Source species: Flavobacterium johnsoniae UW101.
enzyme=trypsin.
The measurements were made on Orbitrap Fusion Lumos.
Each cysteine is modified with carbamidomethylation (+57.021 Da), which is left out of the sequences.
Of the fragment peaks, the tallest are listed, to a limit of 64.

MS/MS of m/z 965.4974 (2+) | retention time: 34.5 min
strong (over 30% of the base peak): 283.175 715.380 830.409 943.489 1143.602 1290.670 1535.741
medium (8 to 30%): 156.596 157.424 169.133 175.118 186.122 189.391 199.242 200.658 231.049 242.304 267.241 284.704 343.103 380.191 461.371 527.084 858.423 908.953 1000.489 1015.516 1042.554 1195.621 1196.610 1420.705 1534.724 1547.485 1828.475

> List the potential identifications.
LPGKDEFTVIDLGNNAAR - confident

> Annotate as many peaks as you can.
175.118 (y1), 715.380 (y7), 830.409 (y8), 943.489 (y9), 1042.554 (y10), 1143.602 (y11), 1290.670 (y12), 1534.724 (y14), 908.953 (y17++), 186.122 (internal GK), 283.175 (internal PGK), 1535.741 (y14 13C)